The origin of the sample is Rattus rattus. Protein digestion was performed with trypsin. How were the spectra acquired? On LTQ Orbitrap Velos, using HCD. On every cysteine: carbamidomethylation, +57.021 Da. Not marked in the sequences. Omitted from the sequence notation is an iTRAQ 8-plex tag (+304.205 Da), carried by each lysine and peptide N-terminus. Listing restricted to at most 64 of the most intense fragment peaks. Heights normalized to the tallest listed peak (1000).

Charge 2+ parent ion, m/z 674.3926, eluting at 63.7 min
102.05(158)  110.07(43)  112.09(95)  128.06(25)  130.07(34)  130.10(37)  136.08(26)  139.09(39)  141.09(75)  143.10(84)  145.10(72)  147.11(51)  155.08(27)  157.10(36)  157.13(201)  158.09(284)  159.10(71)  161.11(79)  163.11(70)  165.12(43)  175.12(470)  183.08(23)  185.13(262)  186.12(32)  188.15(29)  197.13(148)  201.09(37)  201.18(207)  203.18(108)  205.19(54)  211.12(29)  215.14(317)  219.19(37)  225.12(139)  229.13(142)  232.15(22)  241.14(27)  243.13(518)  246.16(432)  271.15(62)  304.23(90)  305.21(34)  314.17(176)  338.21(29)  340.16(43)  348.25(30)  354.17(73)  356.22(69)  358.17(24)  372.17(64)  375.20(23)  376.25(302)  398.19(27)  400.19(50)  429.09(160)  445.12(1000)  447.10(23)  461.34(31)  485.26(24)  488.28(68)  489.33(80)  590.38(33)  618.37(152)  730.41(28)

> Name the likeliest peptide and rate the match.
1. ALELELEAR, 99%

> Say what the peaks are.
175.12 -> y1 | 246.16 -> y2 | 375.20 -> y3 | 488.28 -> y4 | 730.41 -> y6 | 376.25 -> b1 | 489.33 -> b2 | 618.37 -> b3 | 158.09 -> y1-NH3 | 229.13 -> y2-NH3 | 358.17 -> y3-NH3 | 348.25 -> a1 | 461.34 -> a2 | 590.38 -> a3 | 314.17 -> internal LEA | 338.21 -> internal LEL-H2O | 354.17 -> internal ELE-H2O | 356.22 -> internal LEL | 372.17 -> internal ELE | 485.26 -> internal LELE | 102.05 -> imm(E) | 112.09 -> imm(R-NH3) | 305.21 -> whole tag

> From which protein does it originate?
Coiled-coil domain containing 92B (Ccdc92b, A0A8I6AFF9, Rattus norvegicus), residues 108 to 116; number of other genes with the same peptide: 1.

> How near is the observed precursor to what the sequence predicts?
theoretical_mz=674.3929; error=-0.4 ppm.

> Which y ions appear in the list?
y1, y2, y3, y4 and y6.